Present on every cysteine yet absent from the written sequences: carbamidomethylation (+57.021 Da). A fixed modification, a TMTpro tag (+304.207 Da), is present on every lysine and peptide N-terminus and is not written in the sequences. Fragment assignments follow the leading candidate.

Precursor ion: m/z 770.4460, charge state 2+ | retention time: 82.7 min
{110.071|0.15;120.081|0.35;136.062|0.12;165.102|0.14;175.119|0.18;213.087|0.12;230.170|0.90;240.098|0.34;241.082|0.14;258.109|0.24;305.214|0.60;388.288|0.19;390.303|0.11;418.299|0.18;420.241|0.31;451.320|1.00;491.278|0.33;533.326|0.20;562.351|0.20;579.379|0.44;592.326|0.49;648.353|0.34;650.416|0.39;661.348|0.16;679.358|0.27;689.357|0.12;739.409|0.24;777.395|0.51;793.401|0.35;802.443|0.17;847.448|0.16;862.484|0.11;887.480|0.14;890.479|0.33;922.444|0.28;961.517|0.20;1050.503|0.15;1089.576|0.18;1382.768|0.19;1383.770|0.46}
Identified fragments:
| m/z | ion |
|---|---|
| 305.214 | intact tag |
| 390.303 | a1+ |
| 418.299 | b1+ |
| 451.320 | y1+ |
| 533.326 | b2+ |
| 562.351 | y2-NH3+ |
| 579.379 | y2+ |
| 648.353 | b3+ |
| 650.416 | y3+ |
| 777.395 | b4+ |
| 862.484 | a5+ |
| 890.479 | b5+ |
| 961.517 | b6+ |
| 1089.576 | b7+ |
Sequence: LDDEIAQK (99%)
Modifications: only the fixed ones
Monoisotopic mass: 1538.8801 Da
Precursor error: -1.7 ppm
Matched intensity: 42%
Cleavages seen: 7 of 7
Protein: Myosin-11 (MYH11, P35749)
Order not shown by the fragments: none

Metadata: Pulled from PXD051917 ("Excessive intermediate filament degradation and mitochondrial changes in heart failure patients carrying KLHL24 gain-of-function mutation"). Taxon: Homo sapiens. The proteins underwent trypsin digestion. Mass spectrometer: Orbitrap Exploris 480. Fragmentation method: HCD.